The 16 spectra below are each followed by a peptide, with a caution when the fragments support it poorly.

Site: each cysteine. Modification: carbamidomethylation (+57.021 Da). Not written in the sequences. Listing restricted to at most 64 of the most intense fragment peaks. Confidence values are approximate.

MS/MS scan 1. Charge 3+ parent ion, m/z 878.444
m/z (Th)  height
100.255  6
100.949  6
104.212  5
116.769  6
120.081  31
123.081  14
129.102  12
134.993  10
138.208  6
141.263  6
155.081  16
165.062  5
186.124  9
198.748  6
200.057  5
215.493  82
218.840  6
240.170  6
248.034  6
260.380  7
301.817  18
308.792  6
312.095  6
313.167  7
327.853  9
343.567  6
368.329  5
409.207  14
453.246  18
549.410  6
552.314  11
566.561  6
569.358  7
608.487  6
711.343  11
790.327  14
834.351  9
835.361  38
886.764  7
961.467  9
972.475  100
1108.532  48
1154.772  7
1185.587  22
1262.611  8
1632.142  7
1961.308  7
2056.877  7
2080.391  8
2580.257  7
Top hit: KLVETNM(ox)EFPGLANVPSHLEFDK as its M+2 isotope - highly likely
Explained intensity: 41% | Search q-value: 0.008
Peak labels: imm(F) 120.08, y1-H2O+ 129.10, y3+ 409.21, int PGLAN 453.25, int PGLANV 552.31, int PSHLEF 711.34, b8+ 961.47, y8+ 972.48, b9+ 1108.53, y10+ 1185.59, b11+ 1262.61

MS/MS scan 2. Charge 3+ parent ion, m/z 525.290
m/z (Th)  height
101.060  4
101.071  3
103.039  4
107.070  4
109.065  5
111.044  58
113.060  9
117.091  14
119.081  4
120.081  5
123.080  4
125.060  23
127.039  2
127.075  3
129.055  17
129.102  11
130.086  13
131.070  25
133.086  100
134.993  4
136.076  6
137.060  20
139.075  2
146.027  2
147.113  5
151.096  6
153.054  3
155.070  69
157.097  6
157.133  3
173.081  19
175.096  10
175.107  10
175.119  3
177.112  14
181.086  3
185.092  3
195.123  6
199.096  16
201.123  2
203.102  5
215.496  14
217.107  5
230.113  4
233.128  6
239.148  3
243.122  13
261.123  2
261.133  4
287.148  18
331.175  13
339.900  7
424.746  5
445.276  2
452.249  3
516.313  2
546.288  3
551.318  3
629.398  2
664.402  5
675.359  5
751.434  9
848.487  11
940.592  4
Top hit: TQITEQTAAIAIANK as its M+1 isotope - more likely than not
Peak labels: imm(Q) 101.07, y1-H2O+ 129.10, y1-NH3+ 130.09, y1+ 147.11, b2+ 230.11, y4+ 445.28, y5+ 516.31, y6+ 629.40

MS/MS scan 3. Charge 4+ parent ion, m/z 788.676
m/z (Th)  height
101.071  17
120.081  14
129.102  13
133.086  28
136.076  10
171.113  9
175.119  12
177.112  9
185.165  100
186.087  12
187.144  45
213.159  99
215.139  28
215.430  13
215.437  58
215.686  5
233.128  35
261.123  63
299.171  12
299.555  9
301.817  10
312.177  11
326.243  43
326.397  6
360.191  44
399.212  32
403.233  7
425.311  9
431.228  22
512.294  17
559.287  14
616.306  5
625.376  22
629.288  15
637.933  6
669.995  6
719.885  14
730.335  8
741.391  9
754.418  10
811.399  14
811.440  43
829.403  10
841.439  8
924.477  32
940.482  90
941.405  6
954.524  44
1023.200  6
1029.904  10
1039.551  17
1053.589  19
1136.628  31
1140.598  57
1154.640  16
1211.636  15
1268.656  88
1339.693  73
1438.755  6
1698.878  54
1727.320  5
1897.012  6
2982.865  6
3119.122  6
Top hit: VLLVKDGDNVTIGQPYVAGATVEGEILSHR as its M+1 isotope - almost certain
Explained intensity: 79% | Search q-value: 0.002
Peak labels: imm(Q) 101.07, imm(Y) 136.08, int IG 171.11, y1+ 175.12, a2+ 185.17, int GQ 186.09, int TI-CO 187.14, b2+ 213.16, int TI 215.14, int PY-CO 233.13, int PY 261.12, int IGQ 299.17, y2+ 312.18, b3+ 326.24, int PYV 360.19, y3+ 399.21, b4+ 425.31, int PYVA 431.23, y4+ 512.29, int PYVAGA 559.29, y5+ 625.38, y14++ 719.89, y6+ 754.42, y7+ 811.44, y8+ 940.48, b9+ 954.52, y9+ 1039.55, b10+ 1053.59, b11-H2O+ 1136.63, y10+ 1140.60, b11+ 1154.64, y11+ 1211.64, y12+ 1268.66, y13+ 1339.69, y14+ 1438.76, y16+ 1698.88

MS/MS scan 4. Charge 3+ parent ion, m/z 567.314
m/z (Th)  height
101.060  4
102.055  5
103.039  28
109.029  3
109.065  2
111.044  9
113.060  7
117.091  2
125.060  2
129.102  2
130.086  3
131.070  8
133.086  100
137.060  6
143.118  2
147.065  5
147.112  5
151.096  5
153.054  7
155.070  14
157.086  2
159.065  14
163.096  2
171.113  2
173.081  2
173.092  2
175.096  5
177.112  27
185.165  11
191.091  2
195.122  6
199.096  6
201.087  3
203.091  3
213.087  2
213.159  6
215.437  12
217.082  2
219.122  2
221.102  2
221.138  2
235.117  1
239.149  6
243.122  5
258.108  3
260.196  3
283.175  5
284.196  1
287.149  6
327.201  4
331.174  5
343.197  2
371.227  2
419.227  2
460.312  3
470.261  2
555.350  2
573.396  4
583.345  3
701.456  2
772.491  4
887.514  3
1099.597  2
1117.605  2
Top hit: LVAEGIETDAQLSLIK - highly likely
Explained intensity: 15% | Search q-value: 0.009
Peak labels: imm(E) 102.06, y1-H2O+ 129.10, y1-NH3+ 130.09, y1+ 147.11, a2+ 185.17, b2+ 213.16, y2+ 260.20, b3+ 284.20, y4+ 460.31, b5+ 470.26, a6+ 555.35, y5+ 573.40, b6+ 583.35, y6+ 701.46, y7+ 772.49, y8+ 887.51, y10-H2O+ 1099.60, y10+ 1117.61

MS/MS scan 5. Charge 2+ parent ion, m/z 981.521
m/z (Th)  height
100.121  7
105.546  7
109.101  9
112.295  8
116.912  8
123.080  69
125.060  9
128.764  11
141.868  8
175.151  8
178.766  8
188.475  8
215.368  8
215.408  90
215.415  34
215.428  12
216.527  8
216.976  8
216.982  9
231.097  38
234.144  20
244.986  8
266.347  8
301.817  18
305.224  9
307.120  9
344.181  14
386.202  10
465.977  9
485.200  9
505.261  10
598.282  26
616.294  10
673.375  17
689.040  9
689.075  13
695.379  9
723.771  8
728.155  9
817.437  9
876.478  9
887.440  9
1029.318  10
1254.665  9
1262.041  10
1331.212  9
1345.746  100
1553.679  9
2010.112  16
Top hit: TELSGQPPKFGGSTGGLLSK as its M+1 isotope - highly likely
Explained intensity: 31% | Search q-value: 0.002
Peak labels: b2+ 231.10, y2+ 234.14, b3+ 344.18, int LSGQ 386.20, b6-H2O+ 598.28, b6+ 616.29, y14++ 673.38, y10+ 876.48, y14+ 1345.75

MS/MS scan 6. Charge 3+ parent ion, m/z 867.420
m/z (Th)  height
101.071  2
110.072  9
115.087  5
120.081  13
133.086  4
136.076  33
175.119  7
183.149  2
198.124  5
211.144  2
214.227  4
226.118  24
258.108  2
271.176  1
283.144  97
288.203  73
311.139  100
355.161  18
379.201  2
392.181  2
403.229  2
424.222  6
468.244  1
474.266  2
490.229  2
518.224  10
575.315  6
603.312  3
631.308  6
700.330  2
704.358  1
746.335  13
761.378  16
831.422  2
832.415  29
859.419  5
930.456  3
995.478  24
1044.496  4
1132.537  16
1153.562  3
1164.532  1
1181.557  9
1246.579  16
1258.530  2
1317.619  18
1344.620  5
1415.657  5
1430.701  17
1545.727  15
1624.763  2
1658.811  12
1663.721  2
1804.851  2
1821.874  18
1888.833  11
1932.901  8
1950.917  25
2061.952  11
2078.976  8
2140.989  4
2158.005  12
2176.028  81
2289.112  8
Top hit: YFLPQEYLDLANHYAGETADLR as its M+1 isotope - almost certain
Explained intensity: 91% | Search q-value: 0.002
Peak labels: imm(Q) 101.07, imm(H) 110.07, imm(F) 120.08, imm(Y) 136.08, y1+ 175.12, int LP-CO 183.15, int PQ-CO 198.12, int LP 211.14, int PQ 226.12, int QE 258.11, y2-NH3+ 271.18, a2+ 283.14, y2+ 288.20, b2+ 311.14, int PQE 355.16, int YLD 392.18, y3+ 403.23, b3+ 424.22, int LPQE 468.24, y4+ 474.27, int PQEY 518.22, y5+ 575.32, int PQEYL 631.31, y6+ 704.36, int PQEYLD 746.34, y7+ 761.38, y8+ 832.42, y9+ 995.48, y10+ 1132.54, y11+ 1246.58, y12+ 1317.62, y13+ 1430.70, y14+ 1545.73, y15+ 1658.81, y16-NH3+ 1804.85, y16+ 1821.87, y17-H2O+ 1932.90, y17+ 1950.92, y18-NH3+ 2061.95, y18+ 2078.98, y19-H2O+ 2158.01, y19+ 2176.03, y20+ 2289.11

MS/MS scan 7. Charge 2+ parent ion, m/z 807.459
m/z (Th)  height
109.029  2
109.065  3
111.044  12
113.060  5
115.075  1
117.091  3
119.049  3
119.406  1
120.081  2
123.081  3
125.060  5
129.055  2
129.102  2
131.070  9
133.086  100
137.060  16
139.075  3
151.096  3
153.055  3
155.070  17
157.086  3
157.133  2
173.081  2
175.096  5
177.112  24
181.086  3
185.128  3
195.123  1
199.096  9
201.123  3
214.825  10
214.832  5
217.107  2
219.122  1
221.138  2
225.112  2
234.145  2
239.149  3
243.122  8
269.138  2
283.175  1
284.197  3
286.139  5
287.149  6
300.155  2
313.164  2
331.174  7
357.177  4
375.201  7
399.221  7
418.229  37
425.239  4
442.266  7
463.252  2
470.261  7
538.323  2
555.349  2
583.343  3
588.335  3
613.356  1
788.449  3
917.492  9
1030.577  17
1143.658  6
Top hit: LADGLIIETVGIPSSK as its M+1 isotope - highly likely
Explained intensity: 29% | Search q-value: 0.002
Peak labels: y1-H2O+ 129.10, a2+ 157.13, b2+ 185.13, y2+ 234.15, int GLI 284.20, int DGL 286.14, b3+ 300.16, b4+ 357.18, int DGLI 399.22, y4+ 418.23, a5+ 442.27, b5+ 470.26, a6+ 555.35, b6+ 583.34, y6+ 588.34, y8+ 788.45, y9+ 917.49, y10+ 1030.58, y11+ 1143.66

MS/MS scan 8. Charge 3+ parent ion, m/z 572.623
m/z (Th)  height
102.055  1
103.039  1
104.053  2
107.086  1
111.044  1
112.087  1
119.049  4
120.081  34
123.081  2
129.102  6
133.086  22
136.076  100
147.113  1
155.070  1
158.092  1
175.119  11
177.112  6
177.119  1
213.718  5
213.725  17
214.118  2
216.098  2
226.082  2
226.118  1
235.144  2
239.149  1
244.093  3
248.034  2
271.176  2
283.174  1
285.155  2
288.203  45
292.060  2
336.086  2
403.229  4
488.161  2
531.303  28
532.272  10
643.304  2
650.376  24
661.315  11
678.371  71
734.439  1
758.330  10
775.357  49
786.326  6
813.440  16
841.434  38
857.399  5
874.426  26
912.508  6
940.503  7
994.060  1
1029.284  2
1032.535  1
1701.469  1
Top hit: RFLNFYVNEEDIR as its M+1 isotope - almost certain
Explained intensity: 84% | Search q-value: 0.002
Peak labels: imm(E) 102.06, imm(R-NH3) 112.09, imm(F) 120.08, imm(Y) 136.08, y1-NH3+ 158.09, y1+ 175.12, int VN 214.12, int NE-CO 216.10, int NE-H2O 226.08, int NE 244.09, y2-NH3+ 271.18, y2+ 288.20, y3+ 403.23, int NEED 488.16, b4+ 531.30, y4+ 532.27, y5-H2O+ 643.30, a5+ 650.38, y5+ 661.32, b5+ 678.37, y6-NH3+ 758.33, y6+ 775.36, a6+ 813.44, b6+ 841.43, y7-NH3+ 857.40, y7+ 874.43, a7+ 912.51, b7+ 940.50

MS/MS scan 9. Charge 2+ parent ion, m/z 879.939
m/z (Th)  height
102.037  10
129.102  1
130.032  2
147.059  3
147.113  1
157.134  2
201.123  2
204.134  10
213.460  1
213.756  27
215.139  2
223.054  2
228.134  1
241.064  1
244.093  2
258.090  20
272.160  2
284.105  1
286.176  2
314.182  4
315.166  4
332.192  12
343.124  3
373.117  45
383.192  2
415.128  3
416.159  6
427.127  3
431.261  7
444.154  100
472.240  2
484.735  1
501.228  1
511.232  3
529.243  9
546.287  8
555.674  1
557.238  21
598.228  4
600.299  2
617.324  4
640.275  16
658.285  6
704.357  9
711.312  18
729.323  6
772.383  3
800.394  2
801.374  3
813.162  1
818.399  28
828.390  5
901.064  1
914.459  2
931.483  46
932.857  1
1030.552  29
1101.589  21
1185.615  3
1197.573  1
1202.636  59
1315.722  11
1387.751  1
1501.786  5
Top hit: no reliable match

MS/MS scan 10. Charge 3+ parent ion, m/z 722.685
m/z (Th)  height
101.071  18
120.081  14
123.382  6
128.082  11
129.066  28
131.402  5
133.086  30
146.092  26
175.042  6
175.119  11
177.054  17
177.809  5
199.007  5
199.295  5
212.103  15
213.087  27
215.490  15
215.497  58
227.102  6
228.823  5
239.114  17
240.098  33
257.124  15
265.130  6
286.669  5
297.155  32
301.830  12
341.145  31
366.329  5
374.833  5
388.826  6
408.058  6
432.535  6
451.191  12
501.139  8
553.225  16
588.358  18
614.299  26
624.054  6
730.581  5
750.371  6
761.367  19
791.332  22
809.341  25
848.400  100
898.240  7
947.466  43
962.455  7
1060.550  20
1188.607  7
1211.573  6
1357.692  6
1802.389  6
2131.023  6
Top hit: QQPDPENPAQLVSFGTSGHR as its M+1 isotope - highly likely
Explained intensity: 59% | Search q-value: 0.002
Peak labels: a1+ 101.07, imm(F) 120.08, y1+ 175.12, int NP 212.10, int PD 213.09, int PE 227.10, b2-H2O+ 239.11, b2-NH3+ 240.10, b2+ 257.12, int PAQ 297.16, int QPD 341.15, b4-H2O+ 451.19, int PDPEN 553.23, y6+ 614.30, y7+ 761.37, b7-H2O+ 791.33, b7+ 809.34, y8+ 848.40, y9+ 947.47, y10+ 1060.55, y11+ 1188.61

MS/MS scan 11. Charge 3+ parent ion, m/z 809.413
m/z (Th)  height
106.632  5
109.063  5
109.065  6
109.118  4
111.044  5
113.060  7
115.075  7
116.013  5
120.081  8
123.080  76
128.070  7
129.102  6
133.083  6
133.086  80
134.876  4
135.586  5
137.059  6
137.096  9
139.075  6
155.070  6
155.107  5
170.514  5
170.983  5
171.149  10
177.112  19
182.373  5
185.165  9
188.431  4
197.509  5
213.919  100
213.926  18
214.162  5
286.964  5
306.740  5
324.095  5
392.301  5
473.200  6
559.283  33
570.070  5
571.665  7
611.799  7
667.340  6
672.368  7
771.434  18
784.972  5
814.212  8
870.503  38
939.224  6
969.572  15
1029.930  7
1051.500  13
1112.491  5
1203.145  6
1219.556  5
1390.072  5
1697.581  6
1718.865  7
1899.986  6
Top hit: EGSQALVDIGEDNQVVVIPGETR as its M+1 isotope - highly likely
Explained intensity: 18% | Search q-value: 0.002
Peak labels: b5+ 473.20, y5+ 559.28, b7-H2O+ 667.34, y6+ 672.37, y7+ 771.43, y8+ 870.50, y9+ 969.57

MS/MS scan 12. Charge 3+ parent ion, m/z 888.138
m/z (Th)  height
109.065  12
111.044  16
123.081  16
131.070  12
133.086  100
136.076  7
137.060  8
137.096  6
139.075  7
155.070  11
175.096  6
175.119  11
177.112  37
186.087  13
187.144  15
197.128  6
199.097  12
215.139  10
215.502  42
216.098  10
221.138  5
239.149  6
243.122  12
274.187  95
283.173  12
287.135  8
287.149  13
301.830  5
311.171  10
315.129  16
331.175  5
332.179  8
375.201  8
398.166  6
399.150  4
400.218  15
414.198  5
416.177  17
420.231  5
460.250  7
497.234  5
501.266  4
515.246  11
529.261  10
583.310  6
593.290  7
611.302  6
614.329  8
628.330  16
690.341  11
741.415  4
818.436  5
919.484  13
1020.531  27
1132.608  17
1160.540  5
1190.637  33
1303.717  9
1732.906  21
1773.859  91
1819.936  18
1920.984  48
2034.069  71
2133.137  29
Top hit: ITNAEVLTSSLNDLGITTKTEADVR as its M+1 isotope - almost certain
Explained intensity: 51% | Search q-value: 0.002
Peak labels: y1+ 175.12, int NA 186.09, a2+ 187.14, b2-H2O+ 197.13, b2+ 215.14, int TN 216.10, y2+ 274.19, int TNA 287.14, b3-H2O+ 311.17, int NAE 315.13, b4+ 400.22, int NAEV 414.20, int TNAE 416.18, y4+ 460.25, a5+ 501.27, b5+ 529.26, b6-NH3+ 611.30, b6+ 628.33, y6+ 690.34, b7+ 741.42, y7+ 818.44, y8+ 919.48, y9+ 1020.53, y11+ 1190.64, y12+ 1303.72, y16+ 1732.91, y17+ 1819.94, y18+ 1920.98, y19+ 2034.07, y20+ 2133.14

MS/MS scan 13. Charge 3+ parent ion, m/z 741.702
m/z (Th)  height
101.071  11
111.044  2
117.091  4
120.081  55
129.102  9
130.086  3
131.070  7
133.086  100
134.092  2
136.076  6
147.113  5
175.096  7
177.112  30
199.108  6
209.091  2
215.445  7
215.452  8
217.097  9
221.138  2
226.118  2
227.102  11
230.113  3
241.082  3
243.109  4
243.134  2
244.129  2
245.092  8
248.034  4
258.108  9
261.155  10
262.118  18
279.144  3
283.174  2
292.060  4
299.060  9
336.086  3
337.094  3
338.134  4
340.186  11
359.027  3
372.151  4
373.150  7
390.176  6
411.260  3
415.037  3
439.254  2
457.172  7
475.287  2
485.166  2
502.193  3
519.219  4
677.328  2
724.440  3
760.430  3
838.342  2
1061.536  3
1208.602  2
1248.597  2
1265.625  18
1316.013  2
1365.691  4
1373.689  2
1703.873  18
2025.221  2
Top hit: FNQEPELVGFWDRETLNK as its M+1 isotope - almost certain
Explained intensity: 41% | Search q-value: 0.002
Peak labels: imm(Q) 101.07, imm(F) 120.08, y1-H2O+ 129.10, y1-NH3+ 130.09, y1+ 147.11, y2-NH3+ 244.13, b2-NH3+ 245.09, y2+ 261.16, b2+ 262.12, int PEL 340.19, int NQE 372.15, b3-NH3+ 373.15, b3+ 390.18, int PELV 439.25, y4+ 475.29, b4-NH3+ 502.19, b4+ 519.22, y6+ 760.43, y8+ 1061.54, y9+ 1208.60, y10-NH3+ 1248.60, y10+ 1265.63, y14+ 1703.87

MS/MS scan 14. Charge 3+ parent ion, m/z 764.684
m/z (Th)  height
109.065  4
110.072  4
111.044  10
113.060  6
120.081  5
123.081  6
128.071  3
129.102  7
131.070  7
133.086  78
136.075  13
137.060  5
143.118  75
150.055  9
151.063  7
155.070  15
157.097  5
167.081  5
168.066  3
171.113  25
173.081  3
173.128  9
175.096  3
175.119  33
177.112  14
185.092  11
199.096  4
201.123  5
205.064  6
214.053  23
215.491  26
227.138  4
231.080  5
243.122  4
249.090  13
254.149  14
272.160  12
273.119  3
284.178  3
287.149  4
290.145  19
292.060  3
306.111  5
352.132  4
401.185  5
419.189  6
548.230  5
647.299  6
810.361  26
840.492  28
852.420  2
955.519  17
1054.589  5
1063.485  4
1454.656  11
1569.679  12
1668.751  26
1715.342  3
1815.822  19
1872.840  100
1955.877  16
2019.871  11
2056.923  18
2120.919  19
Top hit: GITM(ox)GFVDLMREDYVEEDR as its M+1 isotope - almost certain
Explained intensity: 60% | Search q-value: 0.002
Peak labels: imm(F) 120.08, imm(Y) 136.08, a2+ 143.12, b2+ 171.11, y1+ 175.12, int M(ox)G 205.06, int TM(ox)-H2O 231.08, int TM(ox) 249.09, b3-H2O+ 254.15, b3+ 272.16, y2-NH3+ 273.12, y2+ 290.15, int TM(ox)G 306.11, int M(ox)GF 352.13, b4-H2O+ 401.19, int GFVD 419.19, y4+ 548.23, y5+ 647.30, y6+ 810.36, b10-H2O+ 1063.49, y11+ 1454.66, y12+ 1569.68, y13+ 1668.75, y14+ 1815.82, b16+ 1872.84, y16-CH4SO+ 1955.88, y16+ 2019.87, y17-CH4SO+ 2056.92, y17+ 2120.92

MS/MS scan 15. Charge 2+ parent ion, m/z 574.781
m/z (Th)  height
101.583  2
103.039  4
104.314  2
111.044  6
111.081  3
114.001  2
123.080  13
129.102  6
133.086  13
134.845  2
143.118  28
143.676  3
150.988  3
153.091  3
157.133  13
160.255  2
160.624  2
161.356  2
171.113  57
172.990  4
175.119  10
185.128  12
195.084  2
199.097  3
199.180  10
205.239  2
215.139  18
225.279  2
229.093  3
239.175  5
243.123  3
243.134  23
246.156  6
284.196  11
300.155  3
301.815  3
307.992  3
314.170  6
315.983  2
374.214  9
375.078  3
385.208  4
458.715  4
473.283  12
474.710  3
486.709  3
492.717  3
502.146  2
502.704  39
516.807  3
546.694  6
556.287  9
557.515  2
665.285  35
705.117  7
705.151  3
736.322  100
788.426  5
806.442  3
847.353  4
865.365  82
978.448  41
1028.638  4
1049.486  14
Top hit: unidentified

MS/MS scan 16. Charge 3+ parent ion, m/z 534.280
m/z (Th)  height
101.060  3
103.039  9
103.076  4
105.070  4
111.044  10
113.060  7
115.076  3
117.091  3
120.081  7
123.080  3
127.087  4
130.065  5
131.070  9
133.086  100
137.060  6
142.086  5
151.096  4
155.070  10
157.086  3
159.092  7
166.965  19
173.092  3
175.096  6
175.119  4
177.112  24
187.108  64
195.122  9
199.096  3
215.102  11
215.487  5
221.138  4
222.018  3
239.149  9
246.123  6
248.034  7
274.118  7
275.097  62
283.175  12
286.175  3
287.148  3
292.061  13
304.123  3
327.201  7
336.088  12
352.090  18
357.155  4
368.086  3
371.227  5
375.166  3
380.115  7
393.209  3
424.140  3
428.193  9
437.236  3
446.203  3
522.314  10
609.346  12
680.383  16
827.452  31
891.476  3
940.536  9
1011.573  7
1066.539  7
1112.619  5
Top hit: DVSWTAIFASPLHR as its M+1 isotope - almost certain
Explained intensity: 30% | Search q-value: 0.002
Peak labels: imm(F) 120.08, imm(W) 159.09, y1+ 175.12, a2+ 187.11, b2+ 215.10, int TAI 286.18, int SWT-H2O 357.16, int SWT 375.17, int SWTA 446.20, y4+ 522.31, y5+ 609.35, y6+ 680.38, y7+ 827.45, y8+ 940.54, y9+ 1011.57, y10+ 1112.62

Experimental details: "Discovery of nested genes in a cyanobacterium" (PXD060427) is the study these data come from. The sample was prepared from Synechocystis sp. PCC 6803. Enzymatic digestion was performed using trypsin. Spectra were acquired on Q Exactive HF. Peaks come from MaxQuant's processed lists, in which most multiply charged fragments are given as 1+.